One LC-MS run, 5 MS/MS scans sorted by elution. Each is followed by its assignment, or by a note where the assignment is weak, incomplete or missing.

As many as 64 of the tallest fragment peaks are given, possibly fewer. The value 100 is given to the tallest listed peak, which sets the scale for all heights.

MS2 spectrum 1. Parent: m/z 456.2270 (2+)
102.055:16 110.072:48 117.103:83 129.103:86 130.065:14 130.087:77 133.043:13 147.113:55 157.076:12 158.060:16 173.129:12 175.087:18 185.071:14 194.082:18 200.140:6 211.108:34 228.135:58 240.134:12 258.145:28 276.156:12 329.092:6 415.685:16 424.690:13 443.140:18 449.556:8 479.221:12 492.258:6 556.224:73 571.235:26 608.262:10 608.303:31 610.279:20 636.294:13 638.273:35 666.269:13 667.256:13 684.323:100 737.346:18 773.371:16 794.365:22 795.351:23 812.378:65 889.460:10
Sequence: VQLSGEEK with a sodium ion in place of a proton (+21.982 Da); the site is not settled, 90%
Assigned peaks: 102.055 is immonium E | 129.103 is y_1-H2O+ | 130.087 is y_1-NH3+ | 147.113 is y_1+ | 200.140 is a_2+ | 211.108 is b_2-NH3+ | 228.135 is b_2+ | 258.145 is y_2-H2O+ | 276.156 is y_2+ | 571.235 is y_5+ | 608.303 is a_6+ | 636.294 is b_6+ | 684.323 is y_6+ | 794.365 is y_7-H2O+ | 795.351 is y_7-NH3+ | 812.378 is y_7+

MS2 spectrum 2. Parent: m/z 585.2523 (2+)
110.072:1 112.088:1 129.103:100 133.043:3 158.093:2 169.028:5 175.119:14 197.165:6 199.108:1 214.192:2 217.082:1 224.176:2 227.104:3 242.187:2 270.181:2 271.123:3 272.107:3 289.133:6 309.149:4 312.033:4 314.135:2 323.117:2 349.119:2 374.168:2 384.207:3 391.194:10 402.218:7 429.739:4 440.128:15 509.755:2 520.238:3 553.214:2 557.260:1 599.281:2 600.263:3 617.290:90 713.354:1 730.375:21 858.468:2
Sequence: C[Trioxidation]C[Carbamidomethyl]KLPESER, 90%
Calculated mass: 1168.4853 Da | Stretches of unproven order: S7-E8
Assigned peaks: 112.088 is immonium R-NH3 | 133.043 is immonium C(cam) | 158.093 is y_1-NH3+ | 175.119 is y_1+ | 199.108 is int(PE-CO) | 214.192 is int(KL-CO) | 217.082 is int(ES) | 227.104 is int(PE) | 242.187 is int(KL) | 289.133 is int(C[Carbamidomethyl]K) | 309.149 is y_5++ | 312.033 is b_2+ | 314.135 is int(PES) | 374.168 is y_3-NH3+ | 391.194 is y_3+ | 402.218 is int(C[Carbamidomethyl]KL) | 429.739 is y_7++ | 440.128 is b_3+ | 509.755 is y_8++ | 520.238 is y_4+ | 553.214 is b_4+ | 599.281 is y_5-H2O+ | 600.263 is y_5-NH3+ | 617.290 is y_5+ | 713.354 is y_6-NH3+ | 730.375 is y_6+ | 858.468 is y_7+

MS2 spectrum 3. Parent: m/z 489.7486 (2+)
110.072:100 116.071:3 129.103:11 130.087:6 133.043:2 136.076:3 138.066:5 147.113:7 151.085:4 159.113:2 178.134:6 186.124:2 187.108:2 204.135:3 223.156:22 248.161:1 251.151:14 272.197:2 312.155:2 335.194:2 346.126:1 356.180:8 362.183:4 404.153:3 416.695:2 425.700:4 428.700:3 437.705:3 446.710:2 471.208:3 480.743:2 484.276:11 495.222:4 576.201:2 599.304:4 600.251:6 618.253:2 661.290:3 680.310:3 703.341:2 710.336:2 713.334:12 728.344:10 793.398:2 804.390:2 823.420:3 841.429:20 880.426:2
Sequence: unassigned

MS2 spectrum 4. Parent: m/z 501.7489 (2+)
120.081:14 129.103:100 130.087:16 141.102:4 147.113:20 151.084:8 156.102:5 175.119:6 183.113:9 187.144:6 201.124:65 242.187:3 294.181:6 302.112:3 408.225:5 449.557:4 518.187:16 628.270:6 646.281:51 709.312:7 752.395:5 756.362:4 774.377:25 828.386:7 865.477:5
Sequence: DLKSENFK, carrying a sodium ion in place of a proton (+21.982 Da) at an undetermined site, 90%
Assigned peaks: 120.081 is immonium F | 129.103 is y_1-H2O+ | 130.087 is y_1-NH3+ | 147.113 is y_1+ | 201.124 is a_2+ | 242.187 is int(LK) | 294.181 is y_2+ | 408.225 is y_3+ | 628.270 is y_5-H2O+ | 646.281 is y_5+ | 709.312 is b_6+ | 756.362 is y_6-H2O+ | 774.377 is y_6+

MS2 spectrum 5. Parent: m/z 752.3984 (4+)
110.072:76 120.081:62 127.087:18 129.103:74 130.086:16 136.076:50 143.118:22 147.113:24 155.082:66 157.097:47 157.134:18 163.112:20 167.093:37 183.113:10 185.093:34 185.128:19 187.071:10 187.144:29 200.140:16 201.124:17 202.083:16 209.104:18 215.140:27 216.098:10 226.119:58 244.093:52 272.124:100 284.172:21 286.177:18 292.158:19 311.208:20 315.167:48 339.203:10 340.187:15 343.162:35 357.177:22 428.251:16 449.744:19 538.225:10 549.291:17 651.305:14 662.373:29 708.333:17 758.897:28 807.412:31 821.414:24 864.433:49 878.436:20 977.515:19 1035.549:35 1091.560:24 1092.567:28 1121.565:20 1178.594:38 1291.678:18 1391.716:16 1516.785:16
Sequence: VGDALTLAVGHLDDLPGALSNLSDLH[Carbamidomethyl]AHK, 35%; else anything else, 65%
Assigned peaks: 110.072 is immonium H | 129.103 is a_2+ | 130.086 is y_1-NH3+ | 147.113 is y_1+ | 157.097 is b_2+ | 226.119 is int(PGA) | 244.093 is int(GDA) | 272.124 is b_3+ | 284.172 is y_2+ | 286.177 is int(ALT) | 315.167 is a_4+ | 339.203 is int(LPGA) | 343.162 is b_4+ | 357.177 is int(GDAL) | 428.251 is int(LSNL) | 549.291 is y_4+ | 662.373 is y_5+ | 758.897 is y_14++ | 864.433 is y_7+ | 977.515 is y_8+ | 1091.560 is y_9+ | 1092.567 is y_9+ 13C | 1178.594 is y_10+ | 1291.678 is y_11+ | 1516.785 is y_14+

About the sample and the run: Species: Equus caballus. Sample details: material: synovial fluid; extract: native (no depletion). Peptides were generated by digestion with trypsin. Source instrument: Q Exactive.